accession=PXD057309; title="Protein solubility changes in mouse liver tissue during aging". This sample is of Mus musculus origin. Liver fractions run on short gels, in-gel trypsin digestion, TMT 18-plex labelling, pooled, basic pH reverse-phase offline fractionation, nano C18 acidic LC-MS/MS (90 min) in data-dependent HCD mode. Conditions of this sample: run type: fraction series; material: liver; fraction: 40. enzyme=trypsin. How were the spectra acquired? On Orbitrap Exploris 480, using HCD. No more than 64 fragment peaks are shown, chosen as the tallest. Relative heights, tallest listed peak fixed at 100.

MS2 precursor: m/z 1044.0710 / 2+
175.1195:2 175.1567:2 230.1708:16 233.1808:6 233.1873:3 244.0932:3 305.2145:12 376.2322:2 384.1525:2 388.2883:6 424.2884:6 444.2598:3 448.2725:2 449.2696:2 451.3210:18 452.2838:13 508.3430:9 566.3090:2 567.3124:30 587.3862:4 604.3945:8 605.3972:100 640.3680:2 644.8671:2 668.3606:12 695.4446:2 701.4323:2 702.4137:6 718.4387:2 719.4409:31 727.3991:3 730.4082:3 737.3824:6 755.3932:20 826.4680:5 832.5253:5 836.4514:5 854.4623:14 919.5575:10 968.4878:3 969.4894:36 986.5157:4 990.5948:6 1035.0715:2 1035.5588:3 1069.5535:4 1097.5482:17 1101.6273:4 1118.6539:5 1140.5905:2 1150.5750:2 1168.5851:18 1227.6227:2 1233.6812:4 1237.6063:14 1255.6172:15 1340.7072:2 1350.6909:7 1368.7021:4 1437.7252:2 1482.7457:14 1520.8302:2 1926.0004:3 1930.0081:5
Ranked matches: {"[TMTpro]-FDTSVDQASINPGK[TMTpro]": 0.99}
PTMs: a TMTpro tag on the N-terminus and a TMTpro tag on K14
Precursor error: +4.0 ppm
Backbone bonds with an ion: 13 of 13
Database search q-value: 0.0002
Precursor neutral mass: 2086.127 Da
Order not fixed by the main ion series: none
Identified fragments: 244.0932 internal DQ, 305.2145 tag ion, 424.2884 a1, 451.3210 y1, 452.2838 b1, 508.3430 y2, 567.3124 b2, 587.3862 y3-H2O, 605.3972 y3, 640.3680 a3, 668.3606 b3, 701.4323 y4-H2O, 702.4137 y4-NH3, 719.4409 y4, 727.3991 a4, 737.3824 b4-H2O, 755.3932 b4, 826.4680 a5, 832.5253 y5, 836.4514 b5-H2O, 854.4623 b5, 919.5575 y6, 969.4894 b6, 990.5948 y7, 1035.0715 p-H2O^2, 1035.5588 p-NH3^2, 1069.5535 a7, 1097.5482 b7, 1101.6273 y8-NH3, 1118.6539 y8, 1140.5905 a8, 1150.5750 b8-H2O, 1168.5851 b8, 1227.6227 a9, 1233.6812 y9, 1237.6063 b9-H2O, 1255.6172 b9, 1340.7072 a10, 1350.6909 b10-H2O, 1368.7021 b10, 1482.7457 b11, 1520.8302 y12